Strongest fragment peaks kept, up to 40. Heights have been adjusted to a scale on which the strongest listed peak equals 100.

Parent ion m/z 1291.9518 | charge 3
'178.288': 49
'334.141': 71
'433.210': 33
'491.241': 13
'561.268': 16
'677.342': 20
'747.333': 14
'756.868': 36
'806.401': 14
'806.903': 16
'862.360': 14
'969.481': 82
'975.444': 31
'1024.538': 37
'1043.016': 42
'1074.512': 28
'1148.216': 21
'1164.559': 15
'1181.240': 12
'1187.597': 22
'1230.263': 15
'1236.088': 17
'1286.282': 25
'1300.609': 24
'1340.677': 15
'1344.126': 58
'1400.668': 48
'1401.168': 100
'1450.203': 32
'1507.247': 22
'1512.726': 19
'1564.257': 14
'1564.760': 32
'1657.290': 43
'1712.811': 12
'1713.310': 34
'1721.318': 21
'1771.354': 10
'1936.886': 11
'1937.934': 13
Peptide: DAFVQGEDIVLSEE[+14.0157]NEFPTQVGDASGTPHLSVGC[+57.0215]VR
Probability: 0.75
Other contenders: DAFVQGEDIVLSE[+14.0157]ENEFPTQVGDASGTPHLSVGC[+57.0215]VR, probability 0.05; DAFVQGEDIVLSEENE[+14.0157]FPTQVGDASGTPHLSVGC[+57.0215]VR, probability 0.05
Peak assignments for the first candidate:
mz,ion
334.141,b3
433.210,b4
491.241,y4
561.268,b5
677.342,y6
747.333,b7
756.868,y15++
806.401,y16++
806.903,y16++ M+1
862.360,b8
969.481,y19++
975.444,b9
1024.538,y9
1043.016,y20++
1074.512,b10
1164.559,y22++
1187.597,b11
1236.088,y23++
1286.282,precursor-NH3+++
1300.609,y24++
1340.677,y13
1344.126,y25++
1400.668,y26++
1401.168,y26++ M+1
1450.203,y27++
1512.726,y15
1564.257,y29++
1564.760,y29++ M+1
1657.290,y31++
1712.811,y32-NH3++
1713.310,y32-NH3++ M+1
1721.318,y32++
1936.886,b17

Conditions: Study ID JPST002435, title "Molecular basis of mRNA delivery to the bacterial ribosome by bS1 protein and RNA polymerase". Sampled organism(s): Escherichia coli. Sample details: fraction: peptide SEC fraction 6. Digestion protease: trypsin. Instrument: Orbitrap Fusion Lumos; fragmentation: HCD.